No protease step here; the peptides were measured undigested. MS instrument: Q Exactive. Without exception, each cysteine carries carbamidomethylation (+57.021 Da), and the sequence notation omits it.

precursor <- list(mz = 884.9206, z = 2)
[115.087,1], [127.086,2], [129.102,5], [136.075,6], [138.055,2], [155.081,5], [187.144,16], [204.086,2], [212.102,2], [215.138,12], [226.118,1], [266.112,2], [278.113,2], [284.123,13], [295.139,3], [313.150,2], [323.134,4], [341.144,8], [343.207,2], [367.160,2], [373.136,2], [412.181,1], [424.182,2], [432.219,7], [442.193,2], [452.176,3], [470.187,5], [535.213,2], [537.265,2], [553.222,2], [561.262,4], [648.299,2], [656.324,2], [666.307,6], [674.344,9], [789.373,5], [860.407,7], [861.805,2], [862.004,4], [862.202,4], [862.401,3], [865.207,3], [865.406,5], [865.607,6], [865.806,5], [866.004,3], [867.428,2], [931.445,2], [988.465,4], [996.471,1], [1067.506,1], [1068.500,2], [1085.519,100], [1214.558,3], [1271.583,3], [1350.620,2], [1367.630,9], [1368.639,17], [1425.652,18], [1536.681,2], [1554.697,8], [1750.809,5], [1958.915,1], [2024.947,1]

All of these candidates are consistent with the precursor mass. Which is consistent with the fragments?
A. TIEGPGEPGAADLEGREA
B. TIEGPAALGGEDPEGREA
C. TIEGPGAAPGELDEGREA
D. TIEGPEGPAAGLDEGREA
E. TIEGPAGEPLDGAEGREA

Candidate A.

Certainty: 99%
Marked peaks:
1085.519  y11
1425.652  y15
1368.639  y14
187.144  a2
284.123  EGP internal
215.138  b2
674.344  y6
1554.697  y16
341.144  EGPG internal
432.219  y4
860.407  y8
666.307  b7-H2O
789.373  y7
155.081  GP internal
988.465  y10
561.262  y5
1271.583  y13
1214.558  y12
1350.620  y14-H2O
931.445  y9
212.102  GPG internal
266.112  EGP-H2O internal
537.265  b6-H2O
127.086  GP-CO internal
1536.681  y16-H2O
1068.500  y11-NH3
412.181  PGAAD internal
1067.506  y11-H2O
226.118  PGA internal